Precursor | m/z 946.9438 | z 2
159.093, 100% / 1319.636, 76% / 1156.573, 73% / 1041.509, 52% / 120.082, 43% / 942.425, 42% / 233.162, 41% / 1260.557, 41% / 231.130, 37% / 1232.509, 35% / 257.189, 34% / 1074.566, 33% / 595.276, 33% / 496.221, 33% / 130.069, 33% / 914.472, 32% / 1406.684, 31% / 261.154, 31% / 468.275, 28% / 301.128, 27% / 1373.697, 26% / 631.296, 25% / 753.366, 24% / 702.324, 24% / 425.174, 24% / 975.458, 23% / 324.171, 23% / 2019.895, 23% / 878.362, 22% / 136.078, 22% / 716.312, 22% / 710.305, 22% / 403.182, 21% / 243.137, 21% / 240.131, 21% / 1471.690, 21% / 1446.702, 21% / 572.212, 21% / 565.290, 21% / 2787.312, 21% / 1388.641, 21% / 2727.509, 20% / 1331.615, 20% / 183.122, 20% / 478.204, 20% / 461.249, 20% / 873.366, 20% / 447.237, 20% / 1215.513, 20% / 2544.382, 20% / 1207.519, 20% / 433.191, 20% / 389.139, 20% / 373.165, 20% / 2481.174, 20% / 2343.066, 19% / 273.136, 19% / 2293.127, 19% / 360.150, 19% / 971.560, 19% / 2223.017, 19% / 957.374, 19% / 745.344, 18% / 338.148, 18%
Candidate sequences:
  FIWVDGSHVDYSNWAP, very strong, 99%
PTMs: none | Molecular formula: C90H117N21O25 | Monoisotopic mass: 1891.8529 Da | Precursor error: +10.6 ppm | From protein: Low affinity immunoglobulin epsilon Fc receptor (FCER2, P06734) | Residues: 232-247 | Precursor neutral mass: 1891.873 Da | Order taken from the database: V4-D5, G6-H8, N13-P16
Labelled peaks: 120.08 imm. F, 136.08 imm. Y, 159.09 imm. W, 233.16 a2, 261.15 b2, 447.24 b3, 873.37 y15²⁺, 942.43 b8, 1041.51 b9, 1156.57 b10, 1215.51 y11-NH3, 1232.51 y11, 1319.64 b11, 1388.64 b12-H2O, 1406.68 b12

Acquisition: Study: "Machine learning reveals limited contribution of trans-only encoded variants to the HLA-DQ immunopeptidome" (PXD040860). Sample from Homo sapiens. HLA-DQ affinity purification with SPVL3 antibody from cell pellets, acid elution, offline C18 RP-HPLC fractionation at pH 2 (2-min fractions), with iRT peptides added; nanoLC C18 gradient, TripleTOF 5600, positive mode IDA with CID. The samples were not digested with a protease. Run on TripleTOF 5600.